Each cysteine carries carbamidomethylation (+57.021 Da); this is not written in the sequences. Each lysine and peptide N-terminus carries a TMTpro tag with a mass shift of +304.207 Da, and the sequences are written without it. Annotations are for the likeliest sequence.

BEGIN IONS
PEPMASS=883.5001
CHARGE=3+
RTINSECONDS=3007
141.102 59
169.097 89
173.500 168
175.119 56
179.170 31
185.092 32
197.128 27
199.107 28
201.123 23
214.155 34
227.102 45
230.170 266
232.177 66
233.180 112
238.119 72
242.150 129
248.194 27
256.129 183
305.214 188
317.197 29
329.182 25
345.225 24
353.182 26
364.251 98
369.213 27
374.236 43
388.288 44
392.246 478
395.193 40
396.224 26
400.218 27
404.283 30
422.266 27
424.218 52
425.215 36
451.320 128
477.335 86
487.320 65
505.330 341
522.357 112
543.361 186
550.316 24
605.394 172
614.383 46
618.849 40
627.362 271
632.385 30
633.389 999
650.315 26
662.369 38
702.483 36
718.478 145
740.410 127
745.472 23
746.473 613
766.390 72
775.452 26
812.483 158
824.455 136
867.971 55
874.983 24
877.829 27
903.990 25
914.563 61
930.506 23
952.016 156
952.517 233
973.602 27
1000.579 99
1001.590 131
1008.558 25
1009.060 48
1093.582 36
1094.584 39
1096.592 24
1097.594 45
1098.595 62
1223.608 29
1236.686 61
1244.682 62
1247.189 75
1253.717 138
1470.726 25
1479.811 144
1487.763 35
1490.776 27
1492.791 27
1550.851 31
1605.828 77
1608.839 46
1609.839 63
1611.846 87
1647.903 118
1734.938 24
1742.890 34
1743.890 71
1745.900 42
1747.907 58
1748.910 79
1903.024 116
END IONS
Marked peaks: 451.32: y1 +K, 614.38: y2 +Y, 812.48: y4 +PT, 1253.72: y8, 627.36: y8++, 1479.81: y10 +PE, 740.41: y10++, 1550.85: y11 +A, 1647.90: y12 +P, 824.46: y12++, 1734.94: y13 +S, 867.97: y13++, 1903.02: y15 +PA, 952.02: y15++, 1008.56: y16++ +L, 392.25: b1 +S, 505.33: b2 +L, 633.39: b3 +Q, 746.47: b4 +L, 914.56: b6 +PA, 1001.59: b7 +S, 1236.69: y8-NH3, 618.85: y8-NH3++, 487.32: b2-H2O, 1009.06: b17-H2O++, 364.25: a1, 477.34: a2, 605.39: a3, 718.48: a4, 973.60: a7, 877.83: prec-NH3+++, 141.10: internal-PA-CO, 169.10: internal-PA, 185.09: internal-SP, 199.11: internal-PT, 214.16: internal-LQ-CO, 227.10: internal-PE, 238.12: internal-PAS-H2O, 242.15: internal-LQ, 256.13: internal-PAS, 353.18: internal-PASP, 369.21: internal-LPAS, 395.19: internal-PAPE, 424.22: internal-PASPA, 305.21: cleaved tag, 952.52: y15++ M+1
Proposed peptides:
1. SLQLPASPAPEPSTRPTYK (confident)
Modified residues: only the fixed ones | Elemental formula: C107[13C]14H196N26[15N]4O35 | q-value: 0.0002 | Protein match: Pleckstrin homology domain containing A6 (Plekha6, A0A8I6AI30) | Residues: 965-983 | Order taken from the database: P5-A6, P10-E11, P12-R15, P16-T17
Looks chimeric with: SASTDLGTADVVLGR, charge 2, m/z 883.48; its peaks: 175.12: y1, 345.23: y3, 543.36: y5, 550.32: b3, 766.39: b5, 1000.58: y10, 1223.61: b10

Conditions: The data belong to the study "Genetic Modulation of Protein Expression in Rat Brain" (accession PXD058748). Sample species: Rattus norvegicus. Experimental condition: material: whole brain. Enzymatic digestion was performed using trypsin. Spectra were acquired by HCD fragmentation; the instrument was Orbitrap Fusion.